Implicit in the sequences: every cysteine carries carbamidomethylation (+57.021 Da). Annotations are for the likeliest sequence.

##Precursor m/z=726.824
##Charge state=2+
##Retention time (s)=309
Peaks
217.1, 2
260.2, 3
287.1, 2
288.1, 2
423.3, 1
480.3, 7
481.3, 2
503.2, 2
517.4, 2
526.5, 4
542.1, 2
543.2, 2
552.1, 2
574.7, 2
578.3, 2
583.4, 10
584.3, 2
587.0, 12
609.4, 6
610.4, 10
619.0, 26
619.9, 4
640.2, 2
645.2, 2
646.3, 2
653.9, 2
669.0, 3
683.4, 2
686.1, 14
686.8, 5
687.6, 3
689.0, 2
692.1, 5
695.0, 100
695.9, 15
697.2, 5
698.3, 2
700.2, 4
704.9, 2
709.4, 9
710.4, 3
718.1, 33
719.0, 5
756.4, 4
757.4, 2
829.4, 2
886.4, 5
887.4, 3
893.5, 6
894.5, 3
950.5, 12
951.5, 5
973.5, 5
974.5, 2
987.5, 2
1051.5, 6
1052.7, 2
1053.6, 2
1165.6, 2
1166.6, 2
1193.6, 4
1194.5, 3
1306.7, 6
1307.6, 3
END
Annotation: 423.3: y3 +YLK; 480.3: y4 +G; 609.4: y5 +E; 756.4: y6 +M(ox); 893.5: y7 +H; 950.5: y8 +G; 1051.5: y9 +T; 526.5: y9++; 583.4: y10++ +N; 619.0: y11++ +A; 697.2: b7; 973.5: b9 +M(ox)E; 1193.6: b11 +GY; 1306.7: b12 +L; 718.1: precursor-H2O++; 481.3: y4 13C; 698.3: b7 13C; 757.4: y6 13C; 894.5: y7 13C; 951.5: y8 13C; 974.5: b9 13C; 1052.7: y9 13C; 1194.5: b11 13C; 1307.6: b12 13C
Candidates:
  SEANTGHM(ox)EGYLK 99%
Molecular formula: C60H93N17O23S; Matched intensity: 39%; Bond coverage: 11 of 12; From protein: Uncharacterized protein (Tb04.2L9.1360, Q581Q0); Position in protein: 42-54; Observed mass: 1451.633 Da; Residues the ladder does not order: S1-E2

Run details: This one is from Trypanosoma brucei brucei TREU927. Experimental condition: strain: TREU927; material: affinity-purified mitoribosomal small subunit assembly intermediate. The digesting enzyme was trypsin. Data acquired on LTQ Orbitrap Elite. Fragment masses are of low resolution, good to about 0.5 m/z.